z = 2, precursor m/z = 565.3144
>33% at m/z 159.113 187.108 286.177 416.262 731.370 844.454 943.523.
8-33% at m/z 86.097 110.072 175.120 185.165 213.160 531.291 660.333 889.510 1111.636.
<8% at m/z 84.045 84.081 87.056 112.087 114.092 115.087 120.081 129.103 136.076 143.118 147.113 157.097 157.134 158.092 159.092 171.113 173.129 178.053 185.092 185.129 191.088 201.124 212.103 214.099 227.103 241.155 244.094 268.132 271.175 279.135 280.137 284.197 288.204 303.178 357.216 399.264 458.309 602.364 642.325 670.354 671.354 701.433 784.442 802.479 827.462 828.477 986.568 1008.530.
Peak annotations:
175.12	y1
288.20	y2
416.26	y4
531.29	y5
660.33	y6
731.37	y7
844.45	y8
943.52	y9
187.11	b2
286.18	b3
399.26	b4
158.09	y1-NH3
271.18	y2-NH3
642.33	y6-H2O
159.11	a2
157.13	int(IA-CO)
185.13	int(IA)
185.17	int(VI-CO)
213.16	int(VI)
244.09	int(DGA)
284.20	int(VIA)
84.05	Imm-E-H2O
86.10	Imm-L/I
112.09	Imm-R-NH3
Top candidate: SVVIAEDGALR
Posterior probability: 0.99
Mods: none
Elemental formula: C48H84N14O17
Theoretical neutral mass: 1128.6139 Da
Precursor error: +0.3 ppm
Backbone bonds with an ion: 8 of 10
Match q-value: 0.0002
Neutral mass: 1128.614 Da

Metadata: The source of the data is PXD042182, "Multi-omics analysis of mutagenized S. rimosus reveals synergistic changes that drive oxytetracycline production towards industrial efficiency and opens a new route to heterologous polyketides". The sample was obtained from Streptomyces rimosus subsp. rimosus. Sample details: material: cells. The peptides come from proteins digested with trypsin. Instrument used: Q Exactive HF. These are deconvoluted peaks, so an ion of higher charge, the precursor included, can appear at its 1+ m/z.